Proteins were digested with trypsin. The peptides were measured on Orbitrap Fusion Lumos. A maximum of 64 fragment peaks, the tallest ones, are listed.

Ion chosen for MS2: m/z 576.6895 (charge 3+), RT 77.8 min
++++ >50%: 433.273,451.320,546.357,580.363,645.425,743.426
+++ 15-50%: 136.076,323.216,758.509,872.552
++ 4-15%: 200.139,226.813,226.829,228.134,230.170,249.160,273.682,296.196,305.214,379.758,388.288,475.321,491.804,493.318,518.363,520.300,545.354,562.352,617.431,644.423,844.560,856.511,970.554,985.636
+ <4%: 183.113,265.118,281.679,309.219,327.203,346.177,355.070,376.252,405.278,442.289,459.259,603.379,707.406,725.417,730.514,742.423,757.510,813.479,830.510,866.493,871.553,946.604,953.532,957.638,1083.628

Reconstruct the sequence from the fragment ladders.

The precursor m/z of 576.6895 at charge 3+ translates to a neutral mass of 1727.047 Da.

y series | from C-terminus | start H2O + H+ (19.018):
y1 451.320: +432.302 = K(+304.21)
y2 580.363: +129.043 = E
y3 743.426: +163.063 = Y
y4 856.511: +113.085 = L/I
y5 970.554: +114.043 = N
y6 1083.628: +113.074 = L/I
The whole peptide (MH+) lies 644.43 above the last y ion, matching a stretch that the mass alone does not identify

Take a proton (1.007) as the start and read the b series from the N-terminus:
b1 433.273: +432.266 = Q with the terminal +304.21
b2 546.357: +113.084 = L/I
b3 645.425: +99.068 = V
b4 758.509: +113.084 = L/I
b5 872.552: +114.043 = N
b6 985.636: +113.084 = L/I
Difference between MH+ less water and the last b ion: 724.41 = a stretch that the mass alone does not identify

The matching peptide is (tmtpro)-QIVLNLYEK(tmtpro); 1727.048 Da is its calculated mass. The masses do not tell L from I, so that choice is not read from the ladders.

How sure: firm
Ions assigned: 136.076 -> imm(Y), 200.139 -> LN-CO internal, 228.134 -> LN internal, 281.679 -> y2-H2O++, 305.214 -> cleaved tag, 327.203 -> VLN internal, 405.278 -> a1, 433.273 -> b1, 451.320 -> y1, 518.363 -> a2, 546.357 -> b2, 562.352 -> y2-H2O, 580.363 -> y2, 617.431 -> a3, 645.425 -> b3, 725.417 -> y3-H2O, 730.514 -> a4, 743.426 -> y3, 758.509 -> b4, 844.560 -> a5, 856.511 -> y4, 872.552 -> b5, 953.532 -> y5-NH3, 957.638 -> a6, 970.554 -> y5, 985.636 -> b6, 1083.628 -> y6